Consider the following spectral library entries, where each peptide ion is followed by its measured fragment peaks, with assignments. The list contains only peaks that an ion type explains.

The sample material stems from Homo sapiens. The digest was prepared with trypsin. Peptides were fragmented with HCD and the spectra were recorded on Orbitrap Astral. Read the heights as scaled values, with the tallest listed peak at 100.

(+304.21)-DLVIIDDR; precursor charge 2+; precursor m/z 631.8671
112.087,3.47 <R-NH3 immonium>
158.092,10.70 <y1-NH3>
175.119,65.64 <y1>
273.118,7.07 <y2-NH3>
290.146,100.00 <y2>
326.246,3.46 <int. LVI>
388.145,7.96 <y3-NH3>
405.173,4.66 <y3>
420.243,19.51 <b1>
533.324,18.56 <b2>
604.398,2.95 <a3>
717.484,2.98 <a4>
730.406,3.14 <y6>
745.479,16.67 <b4>
843.492,28.03 <y7>
1088.614,5.22 <b7>
Conf.: 99%

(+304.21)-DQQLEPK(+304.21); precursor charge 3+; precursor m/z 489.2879
243.136,2.51 <int. LE>
274.689,20.42 <y2²⁺>
305.214,17.13 <tag ion>
420.242,21.98 <b1>
451.319,24.08 <y1>
520.308,4.71 <a2>
531.278,2.71 <b2-NH3>
548.298,33.94 <b2>
548.372,100.00 <y2>
648.359,7.05 <a3>
659.403,3.32 <y3-H2O>
676.358,40.65 <b3>
677.417,5.00 <y3>
789.442,9.96 <b4>
918.488,19.95 <b5>
Conf.: 99%

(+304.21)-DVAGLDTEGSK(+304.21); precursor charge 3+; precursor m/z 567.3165
143.118,13.15 <int. VA-CO>
171.112,7.15 <int. VA>
189.087,8.55 <int. DT-CO>
199.072,17.57 <int. DT-H2O>
203.102,7.26 <int. TE-CO>
217.081,12.67 <int. DT>
231.097,6.93 <int. TE>
242.151,6.05 <int. AGL>
269.680,4.14 <y2²⁺>
286.140,7.72 <int. GLD>
305.214,13.77 <tag ion>
420.241,20.34 <b1>
451.319,50.29 <y1>
491.315,4.66 <a2>
519.311,41.55 <b2>
538.349,26.27 <y2>
562.350,5.16 <a3>
577.360,7.08 <y3-H2O>
590.345,47.31 <b3>
595.372,77.05 <y3>
647.367,100.00 <b4>
706.406,7.26 <y4-H2O>
724.418,6.49 <y4>
732.455,12.76 <a5>
760.450,28.98 <b5>
875.479,25.61 <b6>
958.508,7.48 <b7-H2O>
Conf.: 99%